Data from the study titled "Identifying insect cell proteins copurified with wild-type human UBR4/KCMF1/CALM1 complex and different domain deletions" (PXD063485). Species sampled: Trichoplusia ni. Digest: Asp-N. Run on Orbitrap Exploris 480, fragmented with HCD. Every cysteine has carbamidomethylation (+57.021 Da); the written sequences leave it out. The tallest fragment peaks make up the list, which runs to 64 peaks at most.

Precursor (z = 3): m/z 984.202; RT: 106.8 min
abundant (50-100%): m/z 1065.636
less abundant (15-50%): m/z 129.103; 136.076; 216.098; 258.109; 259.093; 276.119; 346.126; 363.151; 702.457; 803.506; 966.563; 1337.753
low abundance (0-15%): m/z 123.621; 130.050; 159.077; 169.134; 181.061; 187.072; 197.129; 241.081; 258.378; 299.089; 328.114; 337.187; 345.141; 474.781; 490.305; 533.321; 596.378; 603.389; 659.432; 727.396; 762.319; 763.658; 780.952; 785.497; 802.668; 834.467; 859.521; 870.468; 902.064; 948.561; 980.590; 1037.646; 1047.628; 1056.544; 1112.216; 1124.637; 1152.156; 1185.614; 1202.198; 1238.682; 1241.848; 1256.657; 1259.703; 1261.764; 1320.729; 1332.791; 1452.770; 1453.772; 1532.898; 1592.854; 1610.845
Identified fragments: b9+ = 1065.636, y2-H2O+ = 258.109, internal SQ = 216.098, y2-NH3+ = 259.093, b8+ = 966.563, Y immonium = 136.076, y2+ = 276.119, y3+ = 363.151, b6+ = 702.457, y3-NH3+ = 346.126, b7+ = 803.506, b8-H2O+ = 948.561, b9-H2O+ = 1047.628, y3-H2O+ = 345.141, internal DA = 187.072, b11+ = 1261.764, internal VP-CO = 169.134, internal AS = 159.077, b5+ = 603.389, b16++ = 859.521, b14+ = 1532.898, internal VP = 197.129, b12+ = 1332.791, y1-H2O+ = 130.050, y7+ = 762.319, b4+ = 490.305, b21++ = 1152.156, b9++ = 533.321, internal PVASIK = 596.378, a9+ = 1037.646, b7-H2O+ = 785.497, b8-H2O++ = 474.781
Possible peptides:
#1 KLFTLVTYVPVASIKGLQTENVDASQE (firm, 99%)
Mods: none
Explained intensity: 68%
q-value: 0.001
Protein match: Large ribosomal subunit protein eL31 (LOC113508400, A0A7E5X1Y5)
Protein positions: 98-124